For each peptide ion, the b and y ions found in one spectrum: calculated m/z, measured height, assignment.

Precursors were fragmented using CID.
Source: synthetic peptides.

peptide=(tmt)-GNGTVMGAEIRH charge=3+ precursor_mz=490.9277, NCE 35
156.0768/9 (y1+)
312.1779/3 (y2+)
313.1745/2 (y5++)
341.6852/9 (y6++)
401.2346/2 (b2+)
407.2054/16 (y7++)
425.2619/13 (y3+)
456.7396/14 (y8++)
458.2561/3 (b3+)
554.3045/12 (y4+)
559.3038/15 (b4+)
592.7957/1 (y11++)
625.3416/9 (y5+)
658.3721/100 (b5+)
682.3631/33 (y6+)
789.4127/6 (b6+)
813.4036/10 (y7+)
846.4341/2 (b7+)
1046.5138/1 (b9+)

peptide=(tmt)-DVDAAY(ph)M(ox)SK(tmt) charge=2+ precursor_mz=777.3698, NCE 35
345.1971/20 (b1+)
376.2757/8 (y1+)
444.2656/10 (b2+)
462.7086/2 (y5++)
463.3078/6 (y2+)
559.2925/100 (b3+)
610.3431/4 (y3+)
630.3297/13 (b4+)
701.3668/10 (b5+)
853.3728/5 (y4+)
924.4099/8 (y5+)
944.3964/7 (b6+)
995.4470/63 (y6+)
1091.4318/2 (b7+)
1110.4740/10 (y7+)
1209.5424/10 (y8+)

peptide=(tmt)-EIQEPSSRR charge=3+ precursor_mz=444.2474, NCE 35
175.1190/16 (y1+)
209.6297/2 (y3++)
253.1457/1 (y4++)
301.6721/100 (y5++)
331.2201/3 (y2+)
359.2128/9 (b1+)
366.1934/5 (y6++)
418.2521/7 (y3+)
430.2227/8 (y7++)
472.2969/15 (b2+)
486.7647/7 (y8++)
505.2841/7 (y4+)
578.8116/33 (b8++)
600.3555/17 (b3+)
602.3369/12 (y5+)
729.3980/41 (b4+)
731.3795/3 (y6+)

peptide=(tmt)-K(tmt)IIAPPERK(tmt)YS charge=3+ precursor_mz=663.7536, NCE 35
294.2177/29 (b1++)
350.7597/48 (b2++)
391.7397/48 (y4++)
407.3018/90 (b3++)
442.8203/100 (b4++)
491.3467/16 (b5++)
504.7874/10 (y6++)
539.8730/23 (b6++)
553.3138/77 (y7++)
587.4281/39 (b1+)
588.8323/29 (y8++)
604.3943/13 (b7++)
626.3711/29 (y3+)
645.3744/26 (y9++)
682.4449/16 (b8++)
700.5121/26 (b2+)
701.9164/29 (y10++)
782.4722/13 (y4+)
813.5963/42 (b3+)
884.6334/90 (b4+)
981.6861/3 (b5+)
1008.5676/6 (y6+)
1078.7389/10 (b6+)
1105.6204/39 (y7+)
1176.6575/16 (y8+)
1207.7815/13 (b7+)
1289.7415/6 (y9+)
1402.8256/6 (y10+)